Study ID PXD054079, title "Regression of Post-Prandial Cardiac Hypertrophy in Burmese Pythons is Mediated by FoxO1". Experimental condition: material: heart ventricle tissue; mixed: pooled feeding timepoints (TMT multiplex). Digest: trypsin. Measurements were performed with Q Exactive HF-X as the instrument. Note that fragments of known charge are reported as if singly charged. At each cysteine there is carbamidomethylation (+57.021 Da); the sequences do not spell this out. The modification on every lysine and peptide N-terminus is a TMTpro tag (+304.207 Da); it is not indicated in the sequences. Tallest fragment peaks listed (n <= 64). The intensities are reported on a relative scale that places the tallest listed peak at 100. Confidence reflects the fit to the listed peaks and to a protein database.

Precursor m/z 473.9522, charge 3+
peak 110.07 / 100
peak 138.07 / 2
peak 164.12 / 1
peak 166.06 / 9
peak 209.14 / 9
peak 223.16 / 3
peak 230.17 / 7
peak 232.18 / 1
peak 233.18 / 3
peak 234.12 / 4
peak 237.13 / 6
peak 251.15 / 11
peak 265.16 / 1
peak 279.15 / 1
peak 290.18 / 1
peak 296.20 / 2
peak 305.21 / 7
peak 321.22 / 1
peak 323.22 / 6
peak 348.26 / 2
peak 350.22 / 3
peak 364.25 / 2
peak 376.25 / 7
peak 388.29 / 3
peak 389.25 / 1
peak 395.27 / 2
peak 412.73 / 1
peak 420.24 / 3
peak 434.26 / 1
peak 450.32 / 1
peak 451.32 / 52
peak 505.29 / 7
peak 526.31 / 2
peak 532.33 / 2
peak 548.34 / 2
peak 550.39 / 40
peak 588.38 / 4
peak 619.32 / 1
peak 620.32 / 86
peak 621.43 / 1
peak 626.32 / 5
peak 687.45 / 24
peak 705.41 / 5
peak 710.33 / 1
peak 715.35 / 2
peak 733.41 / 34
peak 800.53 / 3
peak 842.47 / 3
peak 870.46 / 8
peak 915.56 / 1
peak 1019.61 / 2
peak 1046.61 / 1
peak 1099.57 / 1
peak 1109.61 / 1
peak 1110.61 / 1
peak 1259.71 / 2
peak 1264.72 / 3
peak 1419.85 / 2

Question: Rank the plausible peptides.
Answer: AEDIHVK
Confidence: 99%

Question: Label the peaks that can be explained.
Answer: 110.07 is Imm-H; 209.14 is int. HV-CO; 223.16 is int. IH-CO; 237.13 is int. HV; 251.15 is int. IH; 305.21 is cleaved tag; 348.26 is a(1); 350.22 is int. IHV; 376.25 is b(1); 451.32 is y(1); 505.29 is b(2); 550.39 is y(2); 620.32 is b(3); 687.45 is y(3); 705.41 is a(4); 733.41 is b(4); 800.53 is y(4); 842.47 is a(5); 870.46 is b(5); 915.56 is y(5); 1419.85 is prec

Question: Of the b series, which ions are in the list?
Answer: b1, b2, b3, b4 and b5.